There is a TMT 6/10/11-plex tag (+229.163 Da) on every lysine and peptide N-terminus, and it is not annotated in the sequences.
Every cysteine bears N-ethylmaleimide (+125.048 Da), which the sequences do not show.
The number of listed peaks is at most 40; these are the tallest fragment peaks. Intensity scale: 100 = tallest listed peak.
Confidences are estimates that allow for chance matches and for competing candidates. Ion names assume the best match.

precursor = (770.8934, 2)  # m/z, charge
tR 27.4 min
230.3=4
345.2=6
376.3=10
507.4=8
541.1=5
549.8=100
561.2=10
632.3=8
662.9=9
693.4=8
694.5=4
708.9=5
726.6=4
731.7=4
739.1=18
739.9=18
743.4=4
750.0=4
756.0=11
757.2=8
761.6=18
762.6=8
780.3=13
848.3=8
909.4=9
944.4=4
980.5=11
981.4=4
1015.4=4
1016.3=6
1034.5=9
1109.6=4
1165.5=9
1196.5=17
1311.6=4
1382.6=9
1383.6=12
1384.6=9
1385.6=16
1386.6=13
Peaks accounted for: 376.3 [y1 +K], 507.4 [y2 +M], 693.4 [y3 +W], 780.3 [y4 +S], 909.4 [y5 +E], 980.5 [y6 +A], 1109.6 [y7 +E], 1196.5 [y8 +S], 345.2 [b1 +D], 561.2 [b3 +SE], 632.3 [b4 +A], 848.3 [b6 +ES], 1034.5 [b7 +W], 1165.5 [b8 +M], 743.4 [b5-18], 1016.3 [b7-18], 694.5 [y3 iso1], 981.4 [y6 iso1]
ID: DSEAESWMK [confident]
PTMs: only the fixed ones
Chemical formula: C61[13C]8H107N13[15N]2O22S
Precursor error: +5.0 ppm
Intensity explained: 34%
Bonds covered: 8 of 8
From protein: Protein O-mannosyl-transferase TMTC3 (Tmtc3, Q8BRH0)
Taxon: Mus musculus
Precursor neutral mass: 1539.772 Da
Residues whose order the peaks leave open: none

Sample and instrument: The sample was prepared from Mus musculus. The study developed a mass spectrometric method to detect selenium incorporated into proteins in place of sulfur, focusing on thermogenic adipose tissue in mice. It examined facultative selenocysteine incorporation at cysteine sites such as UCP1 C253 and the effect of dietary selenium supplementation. Digestion protease: trypsin. Fragment spectra were generated by CID and measured on LTQ Orbitrap Velos. Fragment tolerance: 0.5 m/z.